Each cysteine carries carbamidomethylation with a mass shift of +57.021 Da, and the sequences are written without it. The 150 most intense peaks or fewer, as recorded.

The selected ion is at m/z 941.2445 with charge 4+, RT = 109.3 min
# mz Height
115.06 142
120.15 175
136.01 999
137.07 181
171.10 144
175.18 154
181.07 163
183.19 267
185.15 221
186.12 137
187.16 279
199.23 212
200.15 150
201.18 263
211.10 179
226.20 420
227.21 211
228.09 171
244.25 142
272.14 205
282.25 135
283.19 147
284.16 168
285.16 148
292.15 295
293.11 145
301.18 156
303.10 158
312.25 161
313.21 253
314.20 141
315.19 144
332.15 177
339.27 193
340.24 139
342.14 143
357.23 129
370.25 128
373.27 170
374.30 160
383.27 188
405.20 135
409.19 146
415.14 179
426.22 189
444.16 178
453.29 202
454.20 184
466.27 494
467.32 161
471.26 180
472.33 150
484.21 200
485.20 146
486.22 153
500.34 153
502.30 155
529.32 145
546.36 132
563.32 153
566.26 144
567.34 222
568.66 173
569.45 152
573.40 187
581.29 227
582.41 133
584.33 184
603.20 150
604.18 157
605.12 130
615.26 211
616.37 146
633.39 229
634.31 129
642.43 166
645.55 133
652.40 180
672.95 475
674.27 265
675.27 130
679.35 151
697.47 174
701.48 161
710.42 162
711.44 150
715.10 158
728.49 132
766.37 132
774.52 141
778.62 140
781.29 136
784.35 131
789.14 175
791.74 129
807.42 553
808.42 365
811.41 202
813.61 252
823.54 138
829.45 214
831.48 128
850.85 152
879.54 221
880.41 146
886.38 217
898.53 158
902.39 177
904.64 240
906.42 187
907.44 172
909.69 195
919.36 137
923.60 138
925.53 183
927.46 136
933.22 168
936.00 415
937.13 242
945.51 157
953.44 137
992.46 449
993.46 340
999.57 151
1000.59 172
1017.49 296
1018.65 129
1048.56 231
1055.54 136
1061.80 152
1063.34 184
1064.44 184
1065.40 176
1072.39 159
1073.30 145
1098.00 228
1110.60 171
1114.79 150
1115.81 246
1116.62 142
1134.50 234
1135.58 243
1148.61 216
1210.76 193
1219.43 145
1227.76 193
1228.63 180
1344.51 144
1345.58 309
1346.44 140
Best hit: STLAM(ox)LLTGLYQPQSGTILLDGQPIAAGQPEDYRK
Confidence: firm, 98%
Calculated mass: 3760.9346 Da
Fragment annotation:
Imm-Y: 136.01
b2-H2O: 171.10
b3-H2O: 284.16
b4: 373.27
y3: 466.27
y3 M+1: 467.32
y4-H2O: 563.32
y4: 581.29
b6: 633.39
y12²⁺: 672.95
y5: 710.42
y6: 807.42
y6 M+1: 808.42
b8-H2O: 829.45
y17²⁺: 936.00
y8: 992.46
y8 M+1: 993.46
b10-H2O: 999.57
b10: 1017.49
b10 M+1: 1018.65
y10: 1134.50
y23²⁺: 1227.76

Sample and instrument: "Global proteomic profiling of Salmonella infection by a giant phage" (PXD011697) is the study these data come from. Organism: Salmonella phage SPN3US. The sample: material: cells; medium: M9CA medium with glucose. The protease used was trypsin. The instrument used was Orbitrap Fusion Lumos. Fragment tolerance: 0.5 m/z.